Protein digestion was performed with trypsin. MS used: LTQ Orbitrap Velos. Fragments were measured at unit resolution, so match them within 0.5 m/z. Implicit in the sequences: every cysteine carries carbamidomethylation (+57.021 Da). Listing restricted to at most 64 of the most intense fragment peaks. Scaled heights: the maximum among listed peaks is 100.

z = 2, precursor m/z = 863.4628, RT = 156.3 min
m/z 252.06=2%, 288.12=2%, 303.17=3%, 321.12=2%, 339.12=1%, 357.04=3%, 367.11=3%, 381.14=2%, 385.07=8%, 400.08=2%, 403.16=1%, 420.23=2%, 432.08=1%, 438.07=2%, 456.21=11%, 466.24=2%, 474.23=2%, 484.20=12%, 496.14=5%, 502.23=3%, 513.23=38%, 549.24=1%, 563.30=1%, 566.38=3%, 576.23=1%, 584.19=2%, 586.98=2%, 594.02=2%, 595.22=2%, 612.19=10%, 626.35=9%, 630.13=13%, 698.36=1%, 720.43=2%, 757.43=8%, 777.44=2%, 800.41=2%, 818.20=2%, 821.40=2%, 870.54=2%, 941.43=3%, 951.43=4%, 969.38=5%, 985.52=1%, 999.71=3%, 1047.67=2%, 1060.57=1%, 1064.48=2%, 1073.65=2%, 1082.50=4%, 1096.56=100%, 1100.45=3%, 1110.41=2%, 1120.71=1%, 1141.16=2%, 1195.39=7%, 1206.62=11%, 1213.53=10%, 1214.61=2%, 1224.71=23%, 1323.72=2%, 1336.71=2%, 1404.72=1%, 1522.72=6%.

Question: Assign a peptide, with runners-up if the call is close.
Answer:
#1 EGTDVQPEIMIPLVGK	99%

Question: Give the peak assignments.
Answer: [(303.17, "y(3)"), (385.07, "b(4)-H2O"), (474.23, "a(5)"), (484.20, "b(5)-H2O"), (502.23, "b(5)"), (513.23, "y(5)"), (612.19, "b(6)-H2O"), (626.35, "y(6)"), (630.13, "b(6)"), (757.43, "y(7)"), (870.54, "y(8)"), (941.43, "a(9)"), (951.43, "b(9)-H2O"), (969.38, "b(9)"), (999.71, "y(9)"), (1082.50, "b(10)-H2O"), (1096.56, "y(10)"), (1100.45, "b(10)"), (1195.39, "b(11)-H2O"), (1206.62, "y(11)-H2O"), (1213.53, "b(11)"), (1214.61, "b(11) iso1"), (1224.71, "y(11)")]

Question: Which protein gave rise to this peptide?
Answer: Pyruvate, phosphate dikinase (LDBPK_111000, E9BAT8), residues 720 to 735 (not unique: other genes encoding it, 3).

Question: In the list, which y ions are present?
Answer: y3, y5, y6, y7, y8, y9, y10 and y11.

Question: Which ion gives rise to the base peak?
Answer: For m/z 1096.56, the assignment is y(10): the last 10 residues (PEIMIPLVGK), charge 1+.